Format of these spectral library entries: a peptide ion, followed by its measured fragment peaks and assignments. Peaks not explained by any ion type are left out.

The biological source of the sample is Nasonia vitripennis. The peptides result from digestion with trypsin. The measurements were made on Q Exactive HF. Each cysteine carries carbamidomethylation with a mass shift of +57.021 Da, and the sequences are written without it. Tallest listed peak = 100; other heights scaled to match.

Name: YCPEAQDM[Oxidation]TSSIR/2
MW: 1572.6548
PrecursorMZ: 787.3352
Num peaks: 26
136.075 74 imm Y
175.118 53 y1
199.107 14 internal PE-CO
227.102 21 internal PE
271.174 4 y2-NH3
296.104 18 a2
298.137 17 internal PEA
324.100 43 b2
375.232 4 y3
462.264 10 y4
563.310 5 y5
593.785 22 y11-CH4SO²⁺
616.781 3 y11-H2O²⁺
625.785 100 y11²⁺
705.802 5 y12²⁺
710.346 12 y6
761.374 6 y7-CH4SO
825.371 21 y7
889.434 10 y8-CH4SO
953.427 18 y8
960.473 18 y9-CH4SO
1024.469 31 y9
1089.513 4 y10-CH4SO
1153.526 6 y10
1186.567 62 y11-CH4SO
1250.565 91 y11
Confidence: 99%